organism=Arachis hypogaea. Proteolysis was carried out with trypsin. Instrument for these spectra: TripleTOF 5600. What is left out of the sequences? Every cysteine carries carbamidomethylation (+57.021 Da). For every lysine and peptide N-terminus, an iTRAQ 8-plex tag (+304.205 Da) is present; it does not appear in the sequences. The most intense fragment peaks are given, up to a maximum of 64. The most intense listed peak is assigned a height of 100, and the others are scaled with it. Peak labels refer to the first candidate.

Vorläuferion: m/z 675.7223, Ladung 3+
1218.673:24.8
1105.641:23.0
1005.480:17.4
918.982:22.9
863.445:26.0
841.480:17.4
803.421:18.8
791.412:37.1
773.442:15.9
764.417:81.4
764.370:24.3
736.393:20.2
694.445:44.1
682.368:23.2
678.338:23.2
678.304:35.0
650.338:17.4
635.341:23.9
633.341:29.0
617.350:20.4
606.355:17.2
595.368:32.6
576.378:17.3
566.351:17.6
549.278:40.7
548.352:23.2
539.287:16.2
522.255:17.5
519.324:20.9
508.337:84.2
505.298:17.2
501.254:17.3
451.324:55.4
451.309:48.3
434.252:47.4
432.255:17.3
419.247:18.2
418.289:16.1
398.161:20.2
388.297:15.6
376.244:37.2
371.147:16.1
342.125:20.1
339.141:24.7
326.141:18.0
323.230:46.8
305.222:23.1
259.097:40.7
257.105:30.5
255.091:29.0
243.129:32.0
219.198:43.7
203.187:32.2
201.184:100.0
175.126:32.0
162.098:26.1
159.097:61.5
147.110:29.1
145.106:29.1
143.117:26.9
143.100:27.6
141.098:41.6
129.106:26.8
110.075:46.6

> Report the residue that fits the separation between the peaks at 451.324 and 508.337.
For a gap of 57.013, the match is glycine (G), with residue mass 57.021.

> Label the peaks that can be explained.
451.324 -> y1 +K, 508.337 -> y2 +G, 595.368 -> y3 +S, 694.445 -> y4 +V, 376.244 -> b1 +A, 764.417 -> b5, 1218.673 -> b9, 617.350 -> b4-H2O

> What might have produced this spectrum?
1. ATASEVQNLLVSGK: 0.99

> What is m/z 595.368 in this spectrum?
What appears at m/z 595.368 is y3, namely the last 3 residues (SGK), charge 1+.

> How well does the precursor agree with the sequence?
The m/z should be 675.7315 in theory, so the error is -13.6 ppm.

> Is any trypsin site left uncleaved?
Missed sites: 0.

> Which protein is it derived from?
Protein transport protein sec16 (Ahy_A01g002871, A0A445ES44), residues 714 to 727.